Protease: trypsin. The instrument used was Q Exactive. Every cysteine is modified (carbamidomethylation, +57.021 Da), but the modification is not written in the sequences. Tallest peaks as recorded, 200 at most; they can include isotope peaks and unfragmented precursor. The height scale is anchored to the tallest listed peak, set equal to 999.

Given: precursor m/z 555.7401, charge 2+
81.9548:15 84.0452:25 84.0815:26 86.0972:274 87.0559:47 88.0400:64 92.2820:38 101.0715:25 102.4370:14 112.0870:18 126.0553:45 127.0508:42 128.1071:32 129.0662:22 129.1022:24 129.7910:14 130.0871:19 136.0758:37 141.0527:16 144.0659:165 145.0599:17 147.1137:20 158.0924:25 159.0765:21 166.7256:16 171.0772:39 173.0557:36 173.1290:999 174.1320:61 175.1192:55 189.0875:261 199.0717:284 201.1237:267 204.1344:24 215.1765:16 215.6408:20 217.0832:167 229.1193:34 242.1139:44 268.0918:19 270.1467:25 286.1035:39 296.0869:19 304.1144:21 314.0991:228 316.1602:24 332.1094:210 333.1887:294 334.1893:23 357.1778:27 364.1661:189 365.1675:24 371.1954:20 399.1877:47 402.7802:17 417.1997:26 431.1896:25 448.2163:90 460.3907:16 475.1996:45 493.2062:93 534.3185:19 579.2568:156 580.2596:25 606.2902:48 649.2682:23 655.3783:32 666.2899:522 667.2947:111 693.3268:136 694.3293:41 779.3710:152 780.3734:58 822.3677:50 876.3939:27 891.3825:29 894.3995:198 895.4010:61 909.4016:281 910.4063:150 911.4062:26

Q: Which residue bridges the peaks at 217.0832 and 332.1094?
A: The residue mass of aspartate (D) is 115.0269, which matches the gap of 115.0262.

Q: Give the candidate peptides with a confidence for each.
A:
1. DTDLSMDGTR, 99%

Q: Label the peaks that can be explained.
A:
- L/I immonium, 86.10
- a1, 88.04
- R-NH3 immonium, 112.09
- DG-CO internal, 145.06
- y1-NH3, 158.09
- GT internal, 159.08
- DG internal, 173.06
- LS-CO internal, 173.13
- LS-CO internal isotope, 174.13
- y1, 175.12
- a2, 189.09
- b2-H2O, 199.07
- LS internal, 201.12
- b2, 217.08
- DL internal, 229.12
- a3, 304.11
- b3-H2O, 314.10
- y3-NH3, 316.16
- b3, 332.11
- y3, 333.19
- y3 isotope, 334.19
- TDLS internal, 417.20
- y4-NH3, 431.19
- y4, 448.22
- y5, 579.26
- y5 isotope, 580.26
- y6-NH3, 649.27
- y6, 666.29
- y6 isotope, 667.29
- y7, 779.37
- y7 isotope, 780.37
- y8-H2O, 876.39
- y8, 894.40
- y8 isotope, 895.40